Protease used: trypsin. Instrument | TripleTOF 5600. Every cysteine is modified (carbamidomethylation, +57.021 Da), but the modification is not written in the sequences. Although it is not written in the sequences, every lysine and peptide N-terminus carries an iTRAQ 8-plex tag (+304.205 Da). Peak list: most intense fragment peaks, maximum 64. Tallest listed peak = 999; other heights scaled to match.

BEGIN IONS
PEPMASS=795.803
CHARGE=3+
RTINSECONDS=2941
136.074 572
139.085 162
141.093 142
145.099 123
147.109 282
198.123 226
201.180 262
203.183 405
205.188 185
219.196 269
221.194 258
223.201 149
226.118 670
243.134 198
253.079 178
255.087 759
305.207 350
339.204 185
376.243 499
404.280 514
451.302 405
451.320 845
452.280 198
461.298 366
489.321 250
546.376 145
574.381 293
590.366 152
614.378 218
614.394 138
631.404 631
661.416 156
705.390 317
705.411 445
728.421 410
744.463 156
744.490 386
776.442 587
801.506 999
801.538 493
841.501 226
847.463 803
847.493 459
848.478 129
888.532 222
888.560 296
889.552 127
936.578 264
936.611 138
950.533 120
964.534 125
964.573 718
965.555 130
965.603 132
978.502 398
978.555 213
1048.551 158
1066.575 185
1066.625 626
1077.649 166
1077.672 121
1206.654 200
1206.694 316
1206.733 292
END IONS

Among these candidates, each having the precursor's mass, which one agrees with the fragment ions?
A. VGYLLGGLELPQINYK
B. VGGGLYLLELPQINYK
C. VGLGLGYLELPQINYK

Candidate C, VGLGLGYLELPQINYK.

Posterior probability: 99%
Marked peaks: 451.320 -> y1, 614.378 -> y2, 728.421 -> y3, 841.501 -> y4, 1066.625 -> y6, 590.366 -> y7^2+, 404.280 -> b1, 461.298 -> b2, 574.381 -> b3, 631.404 -> b4, 744.490 -> b5, 801.506 -> b6, 964.573 -> b7, 1077.672 -> b8, 1206.694 -> b9, 936.578 -> a7, 136.074 -> imm(Y)